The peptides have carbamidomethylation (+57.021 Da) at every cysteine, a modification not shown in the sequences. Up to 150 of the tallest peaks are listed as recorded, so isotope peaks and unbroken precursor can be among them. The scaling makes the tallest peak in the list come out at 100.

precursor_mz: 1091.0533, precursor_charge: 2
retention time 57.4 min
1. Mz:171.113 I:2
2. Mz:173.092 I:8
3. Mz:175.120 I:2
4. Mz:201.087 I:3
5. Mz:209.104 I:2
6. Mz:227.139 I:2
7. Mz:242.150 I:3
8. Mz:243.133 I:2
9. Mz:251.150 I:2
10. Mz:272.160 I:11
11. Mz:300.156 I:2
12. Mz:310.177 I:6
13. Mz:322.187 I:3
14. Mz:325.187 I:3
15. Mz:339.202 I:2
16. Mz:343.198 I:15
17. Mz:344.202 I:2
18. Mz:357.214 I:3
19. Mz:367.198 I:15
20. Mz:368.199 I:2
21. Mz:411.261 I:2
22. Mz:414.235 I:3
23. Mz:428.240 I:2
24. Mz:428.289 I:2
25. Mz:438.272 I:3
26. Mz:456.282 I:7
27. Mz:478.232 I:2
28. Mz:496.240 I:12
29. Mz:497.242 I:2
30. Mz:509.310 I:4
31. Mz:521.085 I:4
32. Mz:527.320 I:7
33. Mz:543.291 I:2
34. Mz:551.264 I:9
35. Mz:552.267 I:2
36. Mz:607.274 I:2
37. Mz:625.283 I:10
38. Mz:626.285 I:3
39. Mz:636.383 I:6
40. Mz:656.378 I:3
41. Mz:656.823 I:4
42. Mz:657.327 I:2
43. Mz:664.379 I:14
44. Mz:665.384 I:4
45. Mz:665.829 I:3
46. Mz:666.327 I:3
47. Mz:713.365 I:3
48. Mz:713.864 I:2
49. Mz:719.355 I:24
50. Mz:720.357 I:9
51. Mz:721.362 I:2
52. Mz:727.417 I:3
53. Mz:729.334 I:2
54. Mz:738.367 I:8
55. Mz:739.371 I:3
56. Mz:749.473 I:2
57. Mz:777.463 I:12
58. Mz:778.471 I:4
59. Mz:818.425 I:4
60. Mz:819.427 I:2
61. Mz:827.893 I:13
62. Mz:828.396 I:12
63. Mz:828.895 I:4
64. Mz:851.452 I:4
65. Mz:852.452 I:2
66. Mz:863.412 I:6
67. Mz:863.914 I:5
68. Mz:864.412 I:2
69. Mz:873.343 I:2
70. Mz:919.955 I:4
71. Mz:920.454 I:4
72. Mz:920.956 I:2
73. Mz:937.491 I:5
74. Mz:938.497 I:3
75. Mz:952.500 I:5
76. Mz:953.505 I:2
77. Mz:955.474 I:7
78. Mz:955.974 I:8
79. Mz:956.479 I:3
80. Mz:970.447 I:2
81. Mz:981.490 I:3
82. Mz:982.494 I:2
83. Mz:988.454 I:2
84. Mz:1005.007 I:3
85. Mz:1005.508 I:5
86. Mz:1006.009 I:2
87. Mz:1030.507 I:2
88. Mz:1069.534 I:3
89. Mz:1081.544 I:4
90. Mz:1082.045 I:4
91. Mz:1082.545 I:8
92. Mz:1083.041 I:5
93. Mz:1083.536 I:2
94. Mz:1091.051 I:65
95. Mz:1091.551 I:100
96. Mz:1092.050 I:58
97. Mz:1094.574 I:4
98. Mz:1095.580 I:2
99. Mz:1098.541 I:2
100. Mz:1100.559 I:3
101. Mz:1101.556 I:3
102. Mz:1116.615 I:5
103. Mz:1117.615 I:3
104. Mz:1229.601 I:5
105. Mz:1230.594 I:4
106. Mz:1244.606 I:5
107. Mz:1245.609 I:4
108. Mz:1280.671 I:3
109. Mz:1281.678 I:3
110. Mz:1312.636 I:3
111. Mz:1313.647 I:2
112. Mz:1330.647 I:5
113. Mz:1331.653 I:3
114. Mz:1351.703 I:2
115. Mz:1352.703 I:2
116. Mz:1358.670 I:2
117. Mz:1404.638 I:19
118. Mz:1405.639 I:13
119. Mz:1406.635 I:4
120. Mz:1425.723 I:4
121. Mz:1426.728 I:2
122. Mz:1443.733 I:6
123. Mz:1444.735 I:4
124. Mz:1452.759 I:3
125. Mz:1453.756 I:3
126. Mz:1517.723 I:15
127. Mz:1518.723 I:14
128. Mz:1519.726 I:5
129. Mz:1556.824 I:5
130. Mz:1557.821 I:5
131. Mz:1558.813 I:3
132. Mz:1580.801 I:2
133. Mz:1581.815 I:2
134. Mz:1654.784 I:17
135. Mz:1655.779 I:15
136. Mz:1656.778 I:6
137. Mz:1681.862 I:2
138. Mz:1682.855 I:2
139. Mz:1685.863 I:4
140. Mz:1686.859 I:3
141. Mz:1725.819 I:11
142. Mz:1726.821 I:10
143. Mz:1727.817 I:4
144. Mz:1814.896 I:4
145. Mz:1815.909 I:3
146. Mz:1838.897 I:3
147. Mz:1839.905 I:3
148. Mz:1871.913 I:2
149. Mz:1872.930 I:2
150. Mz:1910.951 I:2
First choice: TAVALAHLCYETLLEEGYK (almost certain)
Molecular formula: C98H153N23O31S
Monoisotopic mass: 2180.0824 Da
Mass error: +4.4 ppm
Intensity explained: 84%
Species: Photorhabdus laumondii
Residues whose order the peaks leave open: T1-A2, Y18-K19
Marked peaks:
- y2, 310.177
- y3, 367.198
- y4, 496.240
- y5, 625.283
- y6, 738.367
- y7, 851.452
- y8, 952.500
- y9, 1081.544
- y10, 1244.606
- y11, 1404.638
- y12, 1517.723
- y13, 1654.784
- y13++, 827.893
- y14, 1725.819
- y14++, 863.412
- y15, 1838.897
- y15++, 919.955
- y16++, 955.474
- y17++, 1005.007
- b2, 173.092
- b3, 272.160
- b4, 343.198
- b5, 456.282
- b6, 527.320
- b7, 664.379
- b8, 777.463
- b9, 937.491
- b10, 1100.559
- b11, 1229.601
- b12, 1330.647
- b12++, 665.829
- b13, 1443.733
- b14, 1556.824
- b15, 1685.863
- b16, 1814.896
- b17, 1871.913
- y4-H2O, 478.232
- y5-H2O, 607.274
- b4-H2O, 325.187
- b5-H2O, 438.272
- b6-H2O, 509.310
- b12-H2O, 1312.636
- b12-H2O++, 656.823
- b13-H2O, 1425.723
- b13-H2O++, 713.365
- a5, 428.289
- a7, 636.383
- a8, 749.473
- precursor-NH3++, 1082.545
- precursor++, 1091.051
- int AV, 171.113
- int AH, 209.104
- int AVA, 242.150
- int LE, 243.133
- int HL, 251.150
- int LAH, 322.187
- b4 isotope, 344.202
- y3 isotope, 368.199
- y4 isotope, 497.242
- y5 isotope, 626.285
- b12-H2O++ isotope, 657.327
- b7 isotope, 665.384
- b12++ isotope, 666.327
- b13-H2O++ isotope, 713.864
- y6 isotope, 739.371
- b8 isotope, 778.471
- y13++ isotope, 828.396
- y13++ 2nd isotope, 828.895
- y7 isotope, 852.452
- y14++ isotope, 863.914
- y14++ 2nd isotope, 864.412
- y15++ isotope, 920.454
- y15++ 2nd isotope, 920.956
- b9 isotope, 938.497
- y8 isotope, 953.505
- y16++ isotope, 955.974
- y16++ 2nd isotope, 956.479
- y17++ isotope, 1005.508
- y17++ 2nd isotope, 1006.009
- precursor-NH3++ isotope, 1083.041
- precursor-NH3++ 2nd isotope, 1083.536
- precursor++ isotope, 1091.551
- precursor++ 2nd isotope, 1092.050
- b10 isotope, 1101.556
- b11 isotope, 1230.594
- y10 isotope, 1245.609
- b12-H2O isotope, 1313.647
- b12 isotope, 1331.653
- y11 isotope, 1405.639
- y11 2nd isotope, 1406.635
- b13-H2O isotope, 1426.728
- b13 isotope, 1444.735
- y12 isotope, 1518.723
- y12 2nd isotope, 1519.726
- b14 isotope, 1557.821
- b14 2nd isotope, 1558.813
- y13 isotope, 1655.779
- y13 2nd isotope, 1656.778
- b15 isotope, 1686.859
- y14 isotope, 1726.821
- y14 2nd isotope, 1727.817
- b16 isotope, 1815.909
- y15 isotope, 1839.905
- b17 isotope, 1872.930
Looks chimeric with: EAVEATGATASVIYVPAPFCK, charge 2, m/z 1091.05; its peaks: b2 201.087, b3 300.156, y4 551.264, y6 719.355, b8 729.334, y7 818.425, y8 981.490, b11 988.454, y9 1094.574, y11 1280.671, y12 1351.703, y13 1452.759, y15 1580.801, y16 1681.862

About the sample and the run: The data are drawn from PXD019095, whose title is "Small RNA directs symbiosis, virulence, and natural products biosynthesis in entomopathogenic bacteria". organism=Photorhabdus laumondii. Proteins were subjected to digestion with trypsin. Acquired on Q Exactive.